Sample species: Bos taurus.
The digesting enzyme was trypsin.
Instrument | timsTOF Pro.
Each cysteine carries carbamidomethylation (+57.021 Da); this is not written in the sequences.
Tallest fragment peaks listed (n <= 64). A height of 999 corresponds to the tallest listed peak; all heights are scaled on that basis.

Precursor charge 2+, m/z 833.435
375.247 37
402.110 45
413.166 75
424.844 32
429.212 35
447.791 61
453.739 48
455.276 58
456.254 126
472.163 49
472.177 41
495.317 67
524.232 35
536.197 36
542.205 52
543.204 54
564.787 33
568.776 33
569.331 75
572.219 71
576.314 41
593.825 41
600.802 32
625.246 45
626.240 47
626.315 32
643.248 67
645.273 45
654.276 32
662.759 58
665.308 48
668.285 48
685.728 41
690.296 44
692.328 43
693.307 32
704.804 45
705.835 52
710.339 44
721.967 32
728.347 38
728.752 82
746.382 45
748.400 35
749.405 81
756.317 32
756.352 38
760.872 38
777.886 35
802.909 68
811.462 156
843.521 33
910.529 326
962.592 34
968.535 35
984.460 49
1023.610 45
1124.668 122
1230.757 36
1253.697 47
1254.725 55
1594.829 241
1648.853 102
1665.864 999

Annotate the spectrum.
| m/z | ion |
|---|---|
| 1665.86 | parent |
| 910.53 | y(8) |
| 1594.83 | y(14) |
| 811.46 | y(7) |
| 456.25 | y(4) |
| 1124.67 | y(10) |
| 749.41 | y(13)(2+) |
| 413.17 | b(4) |
| 569.33 | y(5) |
| 572.22 | int PDEET |
| 643.25 | b(6) |
| 542.21 | b(5) |
| 984.46 | b(9) |
| 1253.70 | y(11) |
| 1023.61 | y(9) |
| 625.25 | b(6)-18 |
| 756.35 | b(7) |
| 728.35 | a(7) |

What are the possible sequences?
APDEETLVELLTHAK (0.99)